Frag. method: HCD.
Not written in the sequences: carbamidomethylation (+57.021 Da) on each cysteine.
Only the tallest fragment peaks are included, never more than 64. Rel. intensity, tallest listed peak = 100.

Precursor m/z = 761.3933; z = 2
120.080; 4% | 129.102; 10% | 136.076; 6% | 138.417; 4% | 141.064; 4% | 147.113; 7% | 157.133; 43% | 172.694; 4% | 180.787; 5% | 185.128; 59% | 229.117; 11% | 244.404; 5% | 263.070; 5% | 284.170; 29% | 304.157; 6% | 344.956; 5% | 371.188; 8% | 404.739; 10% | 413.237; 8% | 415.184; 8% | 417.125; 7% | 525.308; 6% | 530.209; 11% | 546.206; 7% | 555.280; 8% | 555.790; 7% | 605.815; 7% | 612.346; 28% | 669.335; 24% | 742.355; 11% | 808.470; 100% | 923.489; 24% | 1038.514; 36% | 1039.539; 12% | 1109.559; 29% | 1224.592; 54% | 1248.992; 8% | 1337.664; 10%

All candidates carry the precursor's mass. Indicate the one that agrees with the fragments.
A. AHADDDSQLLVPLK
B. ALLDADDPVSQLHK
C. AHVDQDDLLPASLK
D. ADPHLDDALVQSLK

(B)

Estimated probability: 0.99
Interpreted peaks: y1 at 147.113, y2 at 284.170, y4 at 525.308, y5 at 612.346, y7 at 808.470, y7^2 at 404.739, y8 at 923.489, y9 at 1038.514, y10 at 1109.559, y10^2 at 555.280, y11 at 1224.592, y12 at 1337.664, y12^2 at 669.335, b2 at 185.128, b4 at 413.237, y1-18 at 129.102, a2 at 157.133, int LD at 229.117, int LDAD at 415.184, int DADD at 417.125